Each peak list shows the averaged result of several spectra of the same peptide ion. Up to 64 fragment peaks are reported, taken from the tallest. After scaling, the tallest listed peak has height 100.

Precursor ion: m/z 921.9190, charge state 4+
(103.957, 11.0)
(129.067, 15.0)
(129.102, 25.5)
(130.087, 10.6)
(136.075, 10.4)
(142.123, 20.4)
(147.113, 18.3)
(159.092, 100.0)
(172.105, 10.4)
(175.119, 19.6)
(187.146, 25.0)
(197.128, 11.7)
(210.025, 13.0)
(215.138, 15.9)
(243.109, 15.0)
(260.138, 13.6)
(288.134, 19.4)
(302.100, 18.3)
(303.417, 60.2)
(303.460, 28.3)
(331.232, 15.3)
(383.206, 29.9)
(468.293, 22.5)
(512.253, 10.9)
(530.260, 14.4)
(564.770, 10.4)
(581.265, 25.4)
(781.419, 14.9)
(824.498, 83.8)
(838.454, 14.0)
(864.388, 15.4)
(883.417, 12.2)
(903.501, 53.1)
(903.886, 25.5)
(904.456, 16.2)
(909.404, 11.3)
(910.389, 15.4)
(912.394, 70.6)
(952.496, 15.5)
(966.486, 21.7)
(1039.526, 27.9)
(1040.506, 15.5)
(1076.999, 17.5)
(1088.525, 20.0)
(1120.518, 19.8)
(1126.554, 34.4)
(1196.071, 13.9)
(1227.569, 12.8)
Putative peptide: ITWEGSQN[+0.9840]QDADVSSDGKFM[+15.9949]VM[+15.9949]VSSNGGQQHIAK
Est. probability: 90%
Mods: deamidation on N8, oxidation on M20 and oxidation on M22 | Chemical formula: C153H238N44O58S2 | Bonds covered: 14 of 33 | Protein: Tol-Pal system protein TolB (tolB, P0A855) | Taxon: Escherichia coli | Stretches of unproven order: I1-T2, W3-E4, G5-A11, D12-V13, S15-K18, F19-V23, G28-Q30, I32-A33
Interpreted peaks: [(129.102, "y(1)-H2O"), (130.087, "y(1)-NH3"), (147.113, "y(1)"), (159.092, "immonium W"), (187.146, "a(2)"), (197.128, "b(2)-H2O"), (215.138, "b(2)"), (243.109, "int(GGQ)"), (302.100, "int(DAD)"), (331.232, "y(3)"), (383.206, "b(3)-H2O"), (468.293, "y(4)"), (512.253, "b(4)-H2O"), (530.260, "b(4)"), (781.419, "y(7)"), (838.454, "y(8)"), (883.417, "y(16)++"), (952.496, "y(9)"), (1039.526, "y(10)"), (1076.999, "y(20)++"), (1088.525, "y(21)-CH4SO++"), (1120.518, "y(21)++"), (1126.554, "y(11)"), (1227.569, "y(23)++")]

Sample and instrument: The sample was sourced from Escherichia coli. Fragmentation method: HCD.